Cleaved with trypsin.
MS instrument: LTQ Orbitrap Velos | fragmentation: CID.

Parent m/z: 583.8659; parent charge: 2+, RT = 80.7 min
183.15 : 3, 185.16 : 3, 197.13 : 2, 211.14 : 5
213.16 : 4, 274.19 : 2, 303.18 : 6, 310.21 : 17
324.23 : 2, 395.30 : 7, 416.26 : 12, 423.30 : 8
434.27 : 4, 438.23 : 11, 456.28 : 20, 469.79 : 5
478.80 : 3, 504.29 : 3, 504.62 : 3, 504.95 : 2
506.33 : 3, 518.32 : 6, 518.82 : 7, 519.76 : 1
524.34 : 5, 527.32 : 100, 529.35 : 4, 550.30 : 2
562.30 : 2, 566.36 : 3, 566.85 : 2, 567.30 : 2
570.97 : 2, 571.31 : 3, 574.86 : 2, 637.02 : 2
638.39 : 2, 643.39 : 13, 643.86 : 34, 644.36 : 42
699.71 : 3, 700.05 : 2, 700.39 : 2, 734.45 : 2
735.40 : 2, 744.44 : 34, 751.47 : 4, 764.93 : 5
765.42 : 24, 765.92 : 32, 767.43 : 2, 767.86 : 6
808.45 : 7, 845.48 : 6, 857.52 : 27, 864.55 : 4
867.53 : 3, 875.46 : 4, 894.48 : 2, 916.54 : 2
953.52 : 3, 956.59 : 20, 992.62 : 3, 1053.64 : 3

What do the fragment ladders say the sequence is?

A precursor at m/z 583.8659 with charge 2+ means a neutral mass of 1165.717 Da.

From a start of water plus a proton (19.018), the y ions read from the C-terminal end:
y2 303.18: +284.16 = a gap (could be Q + R, in either order)
y3 416.26: +113.08 = L/I
y4 529.35: +113.09 = L/I
y5 643.39: +114.04 = N
y6 744.44: +101.05 = T
y7 857.52: +113.08 = L/I
y8 956.59: +99.07 = V
y9 1053.64: +97.05 = P
What is left from the last y ion to MH+: 113.08 = L/I

We read the b series from the N-terminus, starting from a proton (1.007):
b2 211.14: +210.13 = a gap (could be L/I + P, in either order)
b3 310.21: +99.07 = V
b4 423.30: +113.09 = L/I
b5 524.34: +101.04 = T
b6 638.39: +114.05 = N
b7 751.47: +113.08 = L/I
b8 864.55: +113.08 = L/I
b9 992.62: +128.07 = Q
Remaining mass between the last b ion and MH+ - H2O: 156.09 = R

The assignment is IPVLTNLIQR, and calculation gives its mass as 1165.718 Da. The mass differences alone cannot distinguish L from I.

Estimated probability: 99%
Ion assignments:
y9²⁺	527.32
y6	744.44
y7	857.52
y8	956.59
b3	310.21
y5	643.39
y3	416.26
b4	423.30
y9-H2O²⁺+i	518.82
a4	395.30
y2	303.18
y9-H2O²⁺	518.32
b2	211.14
y8-H2O²⁺	469.79
b5	524.34
b7	751.47
y4	529.35
internal VL	213.16
b8	864.55
y9	1053.64
y8²⁺	478.80
b9	992.62
internal VL-CO	185.16
a2	183.15
b5-H2O	506.33
b6	638.39
b7-NH3	734.45
prec-H2O²⁺	574.86
internal PV	197.13